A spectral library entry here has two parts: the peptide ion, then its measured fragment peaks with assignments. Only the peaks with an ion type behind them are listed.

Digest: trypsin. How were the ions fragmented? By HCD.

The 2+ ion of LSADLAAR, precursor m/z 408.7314
158.093 | 150 (y1-17)
173.128 | 483 (a2)
175.119 | 815 (y1)
183.113 | 201 (b2-18)
201.123 | 311 (b2)
244.166 | 135 (a3)
246.155 | 73 (y2)
317.193 | 157 (y3)
430.279 | 430 (y4)
545.306 | 275 (y5)
616.340 | 665 (y6)
685.361 | 73 (y7-18)
703.376 | 1000 (y7)
Estimated probability: 0.99

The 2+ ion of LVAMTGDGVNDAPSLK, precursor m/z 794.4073
129.102 | 418 (y1-18)
130.086 | 96 (y1-17)
147.112 | 209 (y1)
185.165 | 593 (a2)
213.160 | 685 (b2)
260.197 | 98 (y2)
284.196 | 615 (b3)
304.134 | 116 (internal-AMT)
347.227 | 179 (y3)
415.237 | 52 (b4)
444.281 | 590 (y4)
515.318 | 291 (y5)
630.347 | 91 (y6)
679.327 | 124 (y14-18(2+))
744.389 | 236 (y7)
843.467 | 69 (y8)
900.480 | 320 (y9)
1015.498 | 178 (y10)
1054.514 | 74 (y11-18)
1072.527 | 1000 (y11)
1173.567 | 637 (y12)
1286.604 | 61 (y13-18)
1304.613 | 218 (y13)
1375.651 | 336 (y14)
Estimated probability: 0.99